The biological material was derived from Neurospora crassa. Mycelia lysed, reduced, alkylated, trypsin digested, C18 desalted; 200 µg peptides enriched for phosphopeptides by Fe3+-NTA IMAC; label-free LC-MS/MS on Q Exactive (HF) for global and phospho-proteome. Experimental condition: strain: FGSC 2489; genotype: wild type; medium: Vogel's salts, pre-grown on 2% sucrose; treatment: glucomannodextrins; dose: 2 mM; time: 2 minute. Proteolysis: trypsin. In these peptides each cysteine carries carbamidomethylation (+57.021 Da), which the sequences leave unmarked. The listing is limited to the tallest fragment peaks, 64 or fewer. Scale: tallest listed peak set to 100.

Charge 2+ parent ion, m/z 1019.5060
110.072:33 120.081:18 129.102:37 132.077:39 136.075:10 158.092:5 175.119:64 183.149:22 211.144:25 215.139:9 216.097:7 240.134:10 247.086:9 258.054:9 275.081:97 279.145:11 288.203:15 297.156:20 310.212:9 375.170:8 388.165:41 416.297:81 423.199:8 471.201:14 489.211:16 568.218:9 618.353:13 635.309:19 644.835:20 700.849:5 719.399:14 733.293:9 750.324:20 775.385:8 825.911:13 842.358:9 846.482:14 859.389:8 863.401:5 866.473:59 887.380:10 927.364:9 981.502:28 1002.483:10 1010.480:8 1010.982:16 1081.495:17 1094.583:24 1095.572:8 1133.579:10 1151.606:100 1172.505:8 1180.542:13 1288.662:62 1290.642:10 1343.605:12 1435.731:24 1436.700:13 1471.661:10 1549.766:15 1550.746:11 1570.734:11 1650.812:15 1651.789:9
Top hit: NCLTNFHGLDFTSDKLR
Match probability: 0.90
Molecular formula: C88H136N26O28S | Monoisotopic mass: 2036.9738 Da | Precursor error: +11.6 ppm | Intensity explained: 71% | From protein: Small ribosomal subunit protein eS1 (rps1, Q871N9) | Location: 95-111 | Protein's organism: Neurospora crassa | Neutral mass: 2036.997 Da | Order not fixed by the main ion series: N1-C2, S13-D14
Matched peaks:
110.072	H immonium
120.081	F immonium
158.092	y1-NH3
175.119	y1
215.139	int LT
216.097	int TN
247.086	a2
258.054	b2-NH3
275.081	b2
288.203	y2
375.170	int CLT
388.165	b3
416.297	y3
423.199	int HGLD
471.201	b4-H2O
489.211	b4
618.353	y5
644.835	y11++
719.399	y6
733.293	b6-NH3
750.324	b6
775.385	y13++
825.911	y14++
859.389	a7
866.473	y7
887.380	b7
981.502	y8
1010.480	parent-H2O++
1010.982	parent-NH3++
1094.583	y9
1133.579	y10-H2O
1151.606	y10
1172.505	b10
1288.662	y11
1435.731	y12
1549.766	y13
1650.812	y14